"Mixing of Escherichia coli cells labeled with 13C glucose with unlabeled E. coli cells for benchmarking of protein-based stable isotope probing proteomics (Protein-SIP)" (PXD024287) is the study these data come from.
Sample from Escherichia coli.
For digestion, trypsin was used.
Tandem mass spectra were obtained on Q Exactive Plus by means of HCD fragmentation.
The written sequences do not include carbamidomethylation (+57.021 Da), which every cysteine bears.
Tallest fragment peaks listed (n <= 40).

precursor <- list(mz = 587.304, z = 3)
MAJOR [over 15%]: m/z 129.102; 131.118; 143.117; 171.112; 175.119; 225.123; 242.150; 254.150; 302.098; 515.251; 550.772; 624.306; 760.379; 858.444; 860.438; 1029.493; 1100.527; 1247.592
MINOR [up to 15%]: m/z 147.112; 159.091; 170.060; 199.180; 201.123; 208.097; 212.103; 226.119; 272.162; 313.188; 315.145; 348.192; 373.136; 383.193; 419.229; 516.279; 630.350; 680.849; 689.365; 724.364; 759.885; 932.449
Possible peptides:
#1 IQASLFAPNEEEKQR [99%]
Chemical formula: C76H122N22O26
Matched intensity: 67%
Bonds covered: 9 of 14
Measured neutral mass: 1758.890 Da
Fragment ions:
- 1029.493: y8
- 242.150: b2
- 515.251: y8^2+
- 1100.527: y9
- 254.150: int. ASL-18
- 550.772: y9^2+
- 225.123: b2-17
- 175.119: y1
- 624.306: y10^2+
- 1247.592: y10
- 419.229: int. ASLF
- 932.449: y7
- 348.192: int. SLF
- 689.365: y5
- 313.188: b3
- 759.885: y13^2+
- 373.136: int. NEE
- 680.849: y11^2+
- 383.193: b4-17
- 272.162: int. ASL
- 724.364: y12^2+
- 201.123: int. SL
- 212.103: int. PN